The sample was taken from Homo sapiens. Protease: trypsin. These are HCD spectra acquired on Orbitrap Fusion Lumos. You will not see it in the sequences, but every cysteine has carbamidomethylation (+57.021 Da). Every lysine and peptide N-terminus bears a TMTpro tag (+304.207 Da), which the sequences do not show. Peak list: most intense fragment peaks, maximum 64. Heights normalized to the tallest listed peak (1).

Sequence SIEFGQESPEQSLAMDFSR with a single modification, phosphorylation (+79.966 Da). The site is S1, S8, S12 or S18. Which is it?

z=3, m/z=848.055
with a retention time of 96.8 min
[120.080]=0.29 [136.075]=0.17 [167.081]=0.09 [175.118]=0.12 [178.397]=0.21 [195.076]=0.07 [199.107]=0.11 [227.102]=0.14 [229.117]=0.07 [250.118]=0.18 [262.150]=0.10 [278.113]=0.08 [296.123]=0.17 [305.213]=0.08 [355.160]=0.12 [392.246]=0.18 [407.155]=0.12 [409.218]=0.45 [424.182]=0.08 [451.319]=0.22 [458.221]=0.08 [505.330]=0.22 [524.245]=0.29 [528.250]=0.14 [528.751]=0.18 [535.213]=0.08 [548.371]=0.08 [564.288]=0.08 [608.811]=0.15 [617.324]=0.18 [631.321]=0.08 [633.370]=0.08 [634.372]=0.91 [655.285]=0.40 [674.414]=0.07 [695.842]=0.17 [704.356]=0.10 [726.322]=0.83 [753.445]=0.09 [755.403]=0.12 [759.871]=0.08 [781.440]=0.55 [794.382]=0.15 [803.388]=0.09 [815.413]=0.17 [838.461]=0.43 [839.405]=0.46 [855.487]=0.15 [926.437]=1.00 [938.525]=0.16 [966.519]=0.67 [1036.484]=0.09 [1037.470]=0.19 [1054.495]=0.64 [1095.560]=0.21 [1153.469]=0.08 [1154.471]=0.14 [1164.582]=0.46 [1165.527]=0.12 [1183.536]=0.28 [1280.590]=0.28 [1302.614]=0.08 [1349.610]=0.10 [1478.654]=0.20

Ion evidence (y8 at 926.437, y9 at 1054.495 and y11 at 1280.590) fits S8, not S12. There is a fit between b3 at 634.372, b4 at 781.440 and b6 at 966.519 and S8, and none between b3 at 634.372, b4 at 781.440 and b6 at 966.519 and S1. It is S8, and not S18, that fits y6 at 726.322, y8 at 926.437 and y9 at 1054.495. Modified at S8: SIEFGQES(ph)PEQSLAMDFSR.

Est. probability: 99%
Annotation:
- 120.080: immonium F
- 175.118: y1
- 199.107: internal-PE-CO
- 227.102: internal-PE
- 262.150: y2
- 305.213: intact tag
- 355.160: internal-PEQ
- 392.246: b1
- 409.218: y3
- 458.221: internal-EQSL
- 505.330: b2
- 524.245: y4
- 634.372: b3
- 655.285: y5
- 726.322: y6
- 753.445: a4
- 781.440: b4
- 838.461: b5
- 839.405: y7
- 926.437: y8
- 938.525: a6
- 966.519: b6
- 1036.484: y9-H2O
- 1037.470: y9-NH3
- 1054.495: y9
- 1095.560: b7
- 1164.582: b8-H3PO4
- 1165.527: y10-H2O
- 1183.536: y10
- 1280.590: y11
- 1349.610: y12-H3PO4
- 1478.654: y13-H3PO4